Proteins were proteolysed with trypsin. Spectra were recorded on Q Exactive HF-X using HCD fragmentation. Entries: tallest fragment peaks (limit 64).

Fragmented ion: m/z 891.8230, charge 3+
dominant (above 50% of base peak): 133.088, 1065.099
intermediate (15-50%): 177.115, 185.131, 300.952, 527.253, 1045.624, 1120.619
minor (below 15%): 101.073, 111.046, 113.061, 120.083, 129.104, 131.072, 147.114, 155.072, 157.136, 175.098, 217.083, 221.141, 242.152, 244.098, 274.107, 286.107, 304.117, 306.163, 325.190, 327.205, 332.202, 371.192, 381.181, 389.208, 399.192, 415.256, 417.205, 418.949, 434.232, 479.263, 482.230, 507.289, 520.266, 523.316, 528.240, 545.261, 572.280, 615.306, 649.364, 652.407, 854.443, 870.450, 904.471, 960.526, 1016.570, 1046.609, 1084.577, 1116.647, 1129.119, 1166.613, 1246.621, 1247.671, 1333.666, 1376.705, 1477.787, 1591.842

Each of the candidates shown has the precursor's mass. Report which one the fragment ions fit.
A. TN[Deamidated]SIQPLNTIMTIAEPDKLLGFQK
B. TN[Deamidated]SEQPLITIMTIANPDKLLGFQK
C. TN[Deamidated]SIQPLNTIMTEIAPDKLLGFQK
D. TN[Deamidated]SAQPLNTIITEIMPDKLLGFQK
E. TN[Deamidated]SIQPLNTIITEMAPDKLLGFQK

(E)
b and y ion matches: 11 for A, 6 for B, 12 for C, 6 for D and 14 for E.

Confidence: almost certain
Fragment matches: 101.073 imm(Q), 120.083 imm(F), 129.104 y1-H2O, 147.114 y1, 217.083 b2, 286.107 b3-H2O, 304.117 b3, 325.190 int(PLN), 389.208 a4, 399.192 b4-H2O, 417.205 b4, 479.263 y4, 523.316 y9++, 527.253 b5-H2O, 528.240 b5-NH3, 545.261 b5, 652.407 int(PLNTII), 1016.570 y18++, 1045.624 y9, 1065.099 y19++, 1116.647 y10, 1120.619 y20-NH3++, 1129.119 y20++, 1247.671 y11, 1477.787 y13